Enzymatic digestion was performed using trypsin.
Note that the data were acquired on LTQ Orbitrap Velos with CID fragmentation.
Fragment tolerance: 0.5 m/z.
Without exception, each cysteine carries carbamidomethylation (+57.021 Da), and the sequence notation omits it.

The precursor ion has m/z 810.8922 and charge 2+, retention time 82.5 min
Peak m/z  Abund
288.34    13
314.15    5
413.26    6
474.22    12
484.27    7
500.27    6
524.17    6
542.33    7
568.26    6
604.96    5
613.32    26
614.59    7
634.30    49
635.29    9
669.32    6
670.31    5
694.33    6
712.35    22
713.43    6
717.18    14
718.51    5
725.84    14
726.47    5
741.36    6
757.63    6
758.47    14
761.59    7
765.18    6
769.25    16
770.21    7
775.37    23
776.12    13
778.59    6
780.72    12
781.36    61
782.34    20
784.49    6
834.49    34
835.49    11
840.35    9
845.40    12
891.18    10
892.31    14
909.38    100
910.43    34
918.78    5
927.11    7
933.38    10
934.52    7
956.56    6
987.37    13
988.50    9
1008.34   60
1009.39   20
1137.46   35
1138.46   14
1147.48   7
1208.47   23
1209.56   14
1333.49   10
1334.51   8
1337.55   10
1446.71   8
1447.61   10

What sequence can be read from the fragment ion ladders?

For precursor m/z 810.8922 and charge 2+: neutral mass 1619.770 Da.

The y ions, taken from the C-terminus, build up from water plus a proton (19.018):
y2 288.34: +269.32 = a gap that could be L/I + R
y(n) 474.22: +185.88 = a gap that could be W, or A + D, or E + G, or S + V
y(n) 634.30: +160.08 = C(+57.02)
y(n) 781.36: +147.06 = possibly F, or M(+15.99)
y(n) 909.38: +128.02 = K/Q
y(n) 1008.34: +98.96 = V
y(n) 1137.46: +129.12 = E
y(n) 1208.47: +71.01 = A
y(n) 1337.55: +129.08 = E
MH+ exceeds the last y ion by 283.23, corresponding to a gap that could be P + W

b ladder as read from the N-terminus, with a proton (1.007) as the base:
b(n) 413.26: +412.25 = a stretch that the mass alone does not identify
b(n) 484.27: +71.01 = A
b(n) 613.32: +129.05 = E
b(n) 712.35: +99.03 = V
b(n) 840.35: +128.00 = K/Q
b(n) 987.37: +147.02 = possibly F, or M(+15.99)
b(n) 1147.48: +160.11 = C(+57.02)
b(n) 1333.49: +186.01 = a gap that could be W, or A + D, or E + G, or S + V
b(n) 1446.71: +113.22 = L/I
The whole peptide (MH+ - H2O) lies 156.06 above the last b ion, matching R

The steps fix (283.23 Da)EAEV(K/Q)(147.02 Da)C(186.01 Da)LR, where a mass stands for residues that they leave open. L is written for L/I.

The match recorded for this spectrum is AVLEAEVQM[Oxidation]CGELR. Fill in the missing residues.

The gap of 283.23 is AVL, calculated 283.190.
The gap of 147.02 is M[Oxidation], calculated 147.035.
The gap of 186.01 is GE, calculated 186.064.
Its calculated mass is 1619.765 Da, and the precursor gives 1619.770.

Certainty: 0.99
Fragment ions: 288.34: y2; 413.26: b4; 474.22: y4; 484.27: b5; 604.96: y10++; 613.32: b6; 634.30: y5; 635.29: y5 isotope; 669.32: y11++; 694.33: b7-H2O; 712.35: b7; 713.43: b7 isotope; 725.84: y12++; 775.37: y13++; 781.36: y6; 782.34: y6 isotope; 840.35: b8; 892.31: y7-NH3; 909.38: y7; 910.43: y7 isotope; 987.37: b9; 988.50: b9 isotope; 1008.34: y8; 1009.39: y8 isotope; 1137.46: y9; 1138.46: y9 isotope; 1147.48: b10; 1208.47: y10; 1209.56: y10 isotope; 1333.49: b12; 1334.51: b12 isotope; 1337.55: y11; 1446.71: b13